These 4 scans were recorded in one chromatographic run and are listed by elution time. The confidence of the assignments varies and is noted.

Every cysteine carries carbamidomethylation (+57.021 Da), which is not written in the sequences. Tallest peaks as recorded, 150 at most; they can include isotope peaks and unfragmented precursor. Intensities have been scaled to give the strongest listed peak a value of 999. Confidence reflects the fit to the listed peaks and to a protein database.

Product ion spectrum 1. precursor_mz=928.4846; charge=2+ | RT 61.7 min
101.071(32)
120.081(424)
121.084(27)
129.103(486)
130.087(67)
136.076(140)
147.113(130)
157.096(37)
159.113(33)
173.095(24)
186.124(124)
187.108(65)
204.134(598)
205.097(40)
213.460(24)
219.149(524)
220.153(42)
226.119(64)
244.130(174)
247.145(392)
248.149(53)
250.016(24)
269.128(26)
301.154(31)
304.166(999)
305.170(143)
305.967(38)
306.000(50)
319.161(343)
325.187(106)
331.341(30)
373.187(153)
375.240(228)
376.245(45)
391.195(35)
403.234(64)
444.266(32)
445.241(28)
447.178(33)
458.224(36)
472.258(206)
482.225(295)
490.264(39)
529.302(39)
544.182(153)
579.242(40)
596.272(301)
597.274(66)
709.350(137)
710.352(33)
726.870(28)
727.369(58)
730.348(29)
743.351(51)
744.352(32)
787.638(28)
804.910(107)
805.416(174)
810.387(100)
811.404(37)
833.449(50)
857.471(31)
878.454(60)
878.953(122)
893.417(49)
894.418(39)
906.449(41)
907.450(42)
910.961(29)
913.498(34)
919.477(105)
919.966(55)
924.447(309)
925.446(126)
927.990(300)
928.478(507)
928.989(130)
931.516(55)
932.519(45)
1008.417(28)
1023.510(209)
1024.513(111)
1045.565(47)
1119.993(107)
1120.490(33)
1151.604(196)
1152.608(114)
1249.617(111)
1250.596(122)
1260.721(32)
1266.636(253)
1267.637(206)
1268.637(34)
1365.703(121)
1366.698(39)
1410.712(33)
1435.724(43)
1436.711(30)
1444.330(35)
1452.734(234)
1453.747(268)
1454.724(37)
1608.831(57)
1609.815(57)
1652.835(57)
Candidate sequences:
1) VFGVSVDKVNTLNYDGK at M+1 (confidence 99%)
Modifications: none | Matched intensity: 78%
Peak identities: 147.113 -> y1 +K; 204.134 -> y2 +G; 319.161 -> y3 +D; 482.225 -> y4 +Y; 596.272 -> y5 +N; 709.350 -> y6 +L; 924.447 -> y8 +NT; 1023.510 -> y9 +V; 1151.604 -> y10 +K; 1266.636 -> y11 +D; 1365.703 -> y12 +V; 1452.734 -> y13 +S; 726.870 -> y13++; 1608.831 -> y15 +GV; 804.910 -> y15++; 878.454 -> y16++ +F; 247.145 -> b2 +VF; 304.166 -> b3 +G; 403.234 -> b4 +V; 490.264 -> b5 +S; 931.516 -> b9; 1045.565 -> b10 +N; 129.103 -> y1-H2O; 130.087 -> y1-NH3; 186.124 -> y2-H2O; 187.108 -> y2-NH3; 301.154 -> y3-H2O; 579.242 -> y5-NH3; 1249.617 -> y11-NH3; 1435.724 -> y13-NH3; 472.258 -> b5-H2O; 219.149 -> a2; 375.240 -> a4; 919.477 -> prec-NH3++; 927.990 -> prec++; 157.096 -> internal GV; 205.097 -> internal FG; 244.130 -> internal DK; 391.195 -> internal LNY; 120.081 -> immonium F; 136.076 -> immonium Y; 121.084 -> immonium F 13C; 220.153 -> a2 13C; 248.149 -> b2 13C; 305.170 -> b3 13C; 376.245 -> a4 13C; 597.274 -> y5 13C; 710.352 -> y6 13C; 727.369 -> y13++ 13C; 805.416 -> y15++ 13C; 878.953 -> y16++ 13C; 925.446 -> y8 13C; 932.519 -> b9 13C; 1024.513 -> y9 13C; 1152.608 -> y10 13C; 1267.637 -> y11 13C; 1268.637 -> y11 13C2; 1366.698 -> y12 13C; 1453.747 -> y13 13C

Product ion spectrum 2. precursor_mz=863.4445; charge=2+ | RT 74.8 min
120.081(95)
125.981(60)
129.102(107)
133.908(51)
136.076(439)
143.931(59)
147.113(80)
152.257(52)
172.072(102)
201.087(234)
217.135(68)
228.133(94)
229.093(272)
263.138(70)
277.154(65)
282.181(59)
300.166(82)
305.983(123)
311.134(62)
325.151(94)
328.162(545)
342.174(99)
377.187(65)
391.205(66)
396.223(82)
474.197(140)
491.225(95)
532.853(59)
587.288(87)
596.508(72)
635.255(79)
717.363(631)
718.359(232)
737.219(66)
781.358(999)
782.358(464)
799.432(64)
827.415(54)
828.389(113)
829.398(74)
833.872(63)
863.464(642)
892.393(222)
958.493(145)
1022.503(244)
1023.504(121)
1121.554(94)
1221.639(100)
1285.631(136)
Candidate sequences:
1) INGGVYVLQPFM(+15.99)NEK at M+1 (confidence 75%)
2) something else (confidence 25%)
Peak identities: 147.113 -> y1 +K; 781.358 -> y6; 1022.503 -> y8 +LQ; 1121.554 -> y9 +V; 228.133 -> b2 +IN; 342.174 -> b4 +GG; 129.102 -> y1-H2O; 892.393 -> y7-NH3; 958.493 -> y8-CH4SO; 325.151 -> b4-NH3; 587.288 -> b6-NH3; 799.432 -> b8-NH3; 229.093 -> internal NGG; 328.162 -> internal NGGV; 120.081 -> immonium F; 136.076 -> immonium Y; 782.358 -> y6 13C; 1023.504 -> y8 13C

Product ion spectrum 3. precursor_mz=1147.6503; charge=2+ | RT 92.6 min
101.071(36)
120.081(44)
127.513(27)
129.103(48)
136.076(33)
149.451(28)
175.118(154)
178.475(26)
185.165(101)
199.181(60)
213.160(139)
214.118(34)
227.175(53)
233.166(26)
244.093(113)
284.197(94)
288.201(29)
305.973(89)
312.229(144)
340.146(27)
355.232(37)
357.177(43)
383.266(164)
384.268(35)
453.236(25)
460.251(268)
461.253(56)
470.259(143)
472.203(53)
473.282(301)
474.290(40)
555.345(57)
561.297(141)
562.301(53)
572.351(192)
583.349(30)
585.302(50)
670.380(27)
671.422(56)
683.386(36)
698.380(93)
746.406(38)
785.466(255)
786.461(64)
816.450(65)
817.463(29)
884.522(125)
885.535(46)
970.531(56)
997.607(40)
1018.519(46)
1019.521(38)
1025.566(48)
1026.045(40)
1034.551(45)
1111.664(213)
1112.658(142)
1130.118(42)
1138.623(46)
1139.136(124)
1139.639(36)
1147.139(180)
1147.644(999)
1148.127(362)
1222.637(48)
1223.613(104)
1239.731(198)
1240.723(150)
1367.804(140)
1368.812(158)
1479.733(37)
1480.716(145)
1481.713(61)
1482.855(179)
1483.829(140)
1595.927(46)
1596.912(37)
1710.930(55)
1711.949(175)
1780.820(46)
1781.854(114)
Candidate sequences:
1) LLQDIDLDKQNLVNVVGQLR at M+1 (confidence 99%)
Modifications: none | Matched intensity: 57%
Peak identities: 175.118 -> y1 +R; 288.201 -> y2 +L; 473.282 -> y4 +GQ; 572.351 -> y5 +V; 671.422 -> y6 +V; 785.466 -> y7 +N; 884.522 -> y8 +V; 997.607 -> y9 +L; 1111.664 -> y10 +N; 1239.731 -> y11 +Q; 1367.804 -> y12 +K; 1482.855 -> y13 +D; 1595.927 -> y14 +L; 1710.930 -> y15 +D; 227.175 -> b2 +LL; 355.232 -> b3 +Q; 470.259 -> b4 +D; 583.349 -> b5 +I; 698.380 -> b6 +D; 1025.566 -> y18-NH3++; 453.236 -> b4-NH3; 746.406 -> b13-NH3++; 199.181 -> a2; 670.380 -> a6; 1138.623 -> prec-NH3++; 1147.139 -> prec++; 185.165 -> internal LV-CO; 213.160 -> internal LV; 214.118 -> internal VN; 244.093 -> internal QD; 357.177 -> internal LQD; 472.203 -> internal QDID; 101.071 -> immonium Q; 474.290 -> y4 13C; 1112.658 -> y10 13C; 1147.644 -> prec++ 13C; 1368.812 -> y12 13C

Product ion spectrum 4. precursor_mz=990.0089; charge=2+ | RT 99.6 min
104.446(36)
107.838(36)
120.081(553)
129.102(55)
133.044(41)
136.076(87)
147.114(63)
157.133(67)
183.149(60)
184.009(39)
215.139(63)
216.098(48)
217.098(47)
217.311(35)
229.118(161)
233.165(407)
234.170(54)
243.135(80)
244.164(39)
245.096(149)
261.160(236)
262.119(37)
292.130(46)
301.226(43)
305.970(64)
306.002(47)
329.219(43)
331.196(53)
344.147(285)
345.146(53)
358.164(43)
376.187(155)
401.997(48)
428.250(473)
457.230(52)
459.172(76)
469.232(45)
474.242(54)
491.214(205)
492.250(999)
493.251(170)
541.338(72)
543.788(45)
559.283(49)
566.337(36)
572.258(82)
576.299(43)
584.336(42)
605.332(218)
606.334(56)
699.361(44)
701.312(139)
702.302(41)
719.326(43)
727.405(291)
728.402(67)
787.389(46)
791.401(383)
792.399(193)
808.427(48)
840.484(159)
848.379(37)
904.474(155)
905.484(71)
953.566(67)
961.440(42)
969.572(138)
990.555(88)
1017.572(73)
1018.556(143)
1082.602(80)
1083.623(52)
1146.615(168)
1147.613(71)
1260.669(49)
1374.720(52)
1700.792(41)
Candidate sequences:
1) FLDDLDLELLGELPM(+15.99)TK at M+1 (confidence 99%)
Modifications: oxidation on M15 | Matched intensity: 76%
Peak identities: 147.114 -> y1 +K; 492.250 -> y4 +PM(+15.99)T; 605.332 -> y5 +L; 791.401 -> y7 +GE; 904.474 -> y8 +L; 1017.572 -> y9 +L; 1146.615 -> y10 +E; 1374.720 -> y12 +DL; 261.160 -> b2 +FL; 376.187 -> b3 +D; 491.214 -> b4 +D; 719.326 -> b6 +LD; 961.440 -> b8 +LE; 129.102 -> y1-H2O; 331.196 -> y3-CH4SO; 428.250 -> y4-CH4SO; 474.242 -> y4-H2O; 541.338 -> y5-CH4SO; 727.405 -> y7-CH4SO; 840.484 -> y8-CH4SO; 953.566 -> y9-CH4SO; 701.312 -> b6-H2O; 233.165 -> a2; 215.139 -> internal LE-CO; 229.118 -> internal LD; 243.135 -> internal LE; 245.096 -> internal PM(+15.99); 344.147 -> internal LDD; 358.164 -> internal DLE; 457.230 -> internal LDDL; 459.172 -> internal DDLD; 120.081 -> immonium F; 234.170 -> a2 13C; 493.251 -> y4 13C; 606.334 -> y5 13C; 728.402 -> y7-CH4SO 13C; 792.399 -> y7 13C; 905.484 -> y8 13C; 1147.613 -> y10 13C

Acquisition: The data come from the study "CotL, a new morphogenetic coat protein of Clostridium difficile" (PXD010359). Species sampled: Clostridioides difficile 630. The sample: strain: 630; material: spores; extract: total spore proteins, urea 8 M. Protein cleavage by trypsin. Recorded with HCD fragmentation (instrument: Q Exactive HF).